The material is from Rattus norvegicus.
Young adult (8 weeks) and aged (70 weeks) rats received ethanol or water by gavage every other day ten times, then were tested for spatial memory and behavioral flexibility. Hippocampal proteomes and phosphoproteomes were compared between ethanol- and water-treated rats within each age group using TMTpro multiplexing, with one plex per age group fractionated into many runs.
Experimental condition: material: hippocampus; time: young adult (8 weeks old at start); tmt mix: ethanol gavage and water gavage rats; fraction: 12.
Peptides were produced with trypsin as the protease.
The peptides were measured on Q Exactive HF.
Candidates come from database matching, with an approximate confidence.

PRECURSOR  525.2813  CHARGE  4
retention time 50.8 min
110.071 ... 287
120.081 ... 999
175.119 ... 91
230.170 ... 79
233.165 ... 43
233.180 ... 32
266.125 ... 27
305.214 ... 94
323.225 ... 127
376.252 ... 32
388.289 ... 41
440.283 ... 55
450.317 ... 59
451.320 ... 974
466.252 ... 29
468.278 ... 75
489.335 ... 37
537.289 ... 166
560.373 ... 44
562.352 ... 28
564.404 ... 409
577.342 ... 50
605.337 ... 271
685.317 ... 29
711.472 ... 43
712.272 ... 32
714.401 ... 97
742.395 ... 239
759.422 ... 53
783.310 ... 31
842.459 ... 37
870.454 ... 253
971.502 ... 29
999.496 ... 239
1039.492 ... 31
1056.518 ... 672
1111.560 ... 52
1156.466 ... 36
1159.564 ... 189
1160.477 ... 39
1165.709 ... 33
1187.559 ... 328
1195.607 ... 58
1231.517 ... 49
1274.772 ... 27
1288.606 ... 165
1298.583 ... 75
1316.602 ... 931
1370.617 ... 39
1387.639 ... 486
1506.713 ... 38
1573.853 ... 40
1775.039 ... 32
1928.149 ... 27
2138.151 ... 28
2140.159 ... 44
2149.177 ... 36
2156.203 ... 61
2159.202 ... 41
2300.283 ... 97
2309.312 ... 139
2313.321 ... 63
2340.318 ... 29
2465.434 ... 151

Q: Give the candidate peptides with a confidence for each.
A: (tmtpro)-YHHQEGMEAFLK(tmtpro)
How sure: 0.99
Other possibilities: n/a

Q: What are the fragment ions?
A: 110.071 is H immonium, 120.081 is F immonium, 266.125 is internal HQ, 305.214 is cleaved tag, 440.283 is a1, 451.320 is y1, 468.278 is b1, 564.404 is y2, 577.342 is a2, 605.337 is b2, 685.317 is b9-H2O(2+), 711.472 is y3, 714.401 is a3, 742.395 is b3, 842.459 is a4, 870.454 is b4, 971.502 is a5, 999.496 is b5, 1039.492 is b6-NH3, 1056.518 is b6, 1159.564 is a7, 1187.559 is b7, 1288.606 is a8, 1298.583 is b8-H2O, 1316.602 is b8, 1370.617 is b9-NH3, 1387.639 is b9

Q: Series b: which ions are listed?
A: b1, b2, b3, b4, b5, b6, b7, b8 and b9.

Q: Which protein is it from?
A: Carboxypeptidase M (Cpm, A6IGT0), residues 22 to 33.